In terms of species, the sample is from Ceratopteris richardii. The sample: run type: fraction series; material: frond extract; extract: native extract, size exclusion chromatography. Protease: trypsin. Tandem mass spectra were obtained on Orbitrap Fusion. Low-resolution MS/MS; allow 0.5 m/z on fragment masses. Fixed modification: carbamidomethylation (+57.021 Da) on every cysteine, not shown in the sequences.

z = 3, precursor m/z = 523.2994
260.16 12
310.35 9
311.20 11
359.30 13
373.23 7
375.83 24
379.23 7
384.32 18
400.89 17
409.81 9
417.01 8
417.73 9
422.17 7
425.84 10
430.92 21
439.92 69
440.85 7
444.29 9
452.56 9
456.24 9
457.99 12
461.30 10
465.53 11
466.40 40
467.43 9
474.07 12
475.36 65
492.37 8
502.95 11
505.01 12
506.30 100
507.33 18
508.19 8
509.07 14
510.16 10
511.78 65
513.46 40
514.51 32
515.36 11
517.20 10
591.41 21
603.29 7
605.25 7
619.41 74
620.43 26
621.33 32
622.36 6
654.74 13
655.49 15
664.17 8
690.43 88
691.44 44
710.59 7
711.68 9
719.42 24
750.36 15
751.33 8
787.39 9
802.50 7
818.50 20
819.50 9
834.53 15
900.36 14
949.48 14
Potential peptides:
1. LQHLEEQALFVLK [secure, 99%]
PTMs: none
Elemental formula: C73H118N18O20
Mass error: -0.4 ppm
Intensity explained: 59%
Cleavages seen: 11 of 12
Organism: Ceratopteris richardii
Residues the ladder does not order: L1-Q2
Peak annotations:
mz,ion
506.30,y4
690.43,y6
619.41,y5
439.92,b7++
475.36,b8++
691.44,y6 isotope
466.40,b8-H2O++
621.33,b5
620.43,y5 isotope
375.83,b6++
818.50,y7
507.33,y4 isotope
750.36,b6
949.48,b8
359.30,y3
260.16,y2
311.20,b5++
819.50,y7 isotope
711.68,b12++
409.81,y7++
310.35,y5++
664.17,y11++
492.37,b4
751.33,b6 isotope
379.23,b3
603.29,b5-H2O
605.25,b10++
622.36,b5 isotope